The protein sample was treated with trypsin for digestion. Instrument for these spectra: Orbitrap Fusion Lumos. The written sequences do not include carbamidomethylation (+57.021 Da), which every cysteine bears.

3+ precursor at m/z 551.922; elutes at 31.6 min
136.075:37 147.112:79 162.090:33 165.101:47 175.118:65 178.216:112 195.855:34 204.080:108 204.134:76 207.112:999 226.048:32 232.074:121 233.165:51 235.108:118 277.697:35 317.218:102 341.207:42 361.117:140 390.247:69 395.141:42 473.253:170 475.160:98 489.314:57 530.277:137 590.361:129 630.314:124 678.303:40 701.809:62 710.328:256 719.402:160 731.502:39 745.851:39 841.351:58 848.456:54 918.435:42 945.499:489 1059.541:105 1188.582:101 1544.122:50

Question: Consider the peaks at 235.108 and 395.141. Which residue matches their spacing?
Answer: The distance between the peaks is 160.033, which fits the residue mass of cysteine (C) with carbamidomethylation, 160.031.

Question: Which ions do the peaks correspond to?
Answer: 207.112 is a2 | 945.499 is y8 | 710.328 is y12^2 | 473.253 is y8^2 | 719.402 is y6 | 361.117 is int. CAE | 530.277 is y9^2 | 590.361 is y5 | 630.314 is y11^2 | 232.074 is int. CA | 235.108 is b2 | 204.080 is int. CA-CO | 1059.541 is y9 | 1188.582 is y10 | 475.160 is int. CAEN | 390.247 is y3 | 175.118 is y1 | 701.809 is y12-NH3^2 | 489.314 is y4 | 848.456 is y7 | 395.141 is b3

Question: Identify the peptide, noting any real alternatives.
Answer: SFCAENPEETVSKR
Reliability: 99%

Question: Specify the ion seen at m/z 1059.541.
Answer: The signal at m/z 1059.541 corresponds to y9, namely the last 9 residues (NPEETVSKR), charge 1+.

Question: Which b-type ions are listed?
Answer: b2 and b3.